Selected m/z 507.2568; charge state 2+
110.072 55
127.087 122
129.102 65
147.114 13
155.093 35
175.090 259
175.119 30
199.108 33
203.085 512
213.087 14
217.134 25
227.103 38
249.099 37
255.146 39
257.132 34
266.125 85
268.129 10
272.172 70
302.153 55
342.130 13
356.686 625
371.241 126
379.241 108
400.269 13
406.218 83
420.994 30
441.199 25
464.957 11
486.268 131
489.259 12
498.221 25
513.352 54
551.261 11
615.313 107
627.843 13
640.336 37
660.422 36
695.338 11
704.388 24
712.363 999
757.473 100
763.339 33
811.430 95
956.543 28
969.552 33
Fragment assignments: {"y1 +R": 175.119, "y2 +P": 272.172, "y3 +V": 371.241, "y4 +D": 486.268, "y5 +E": 615.313, "y6 +P": 712.363, "y6²⁺": 356.686, "y7 +V": 811.430, "y7²⁺": 406.218, "b2 +AM": 203.085, "b3 +V": 302.153, "y2-NH3": 255.146, "y6-NH3": 695.338, "a2": 175.090, "PE-CO internal": 199.108, "PE internal": 227.103, "PED internal": 342.130, "VPED internal": 441.199}
Putative IDs:
1. AMVPEDVPR: confident, 99%
Modifications: none | Theoretical neutral mass: 1012.5012 Da | Precursor error: -2.1 ppm | Matched intensity: 75% | Bonds covered: 7 of 8 | Protein: Histone-lysine N-methyltransferase 2B (KMT2B, Q9UMN6) | Residues: 884-892 | Protein's organism: Homo sapiens | Order taken from the database: A1-M2

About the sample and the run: The analysed material came from Homo sapiens. Proteins were subjected to digestion with trypsin. Fragmentation: HCD.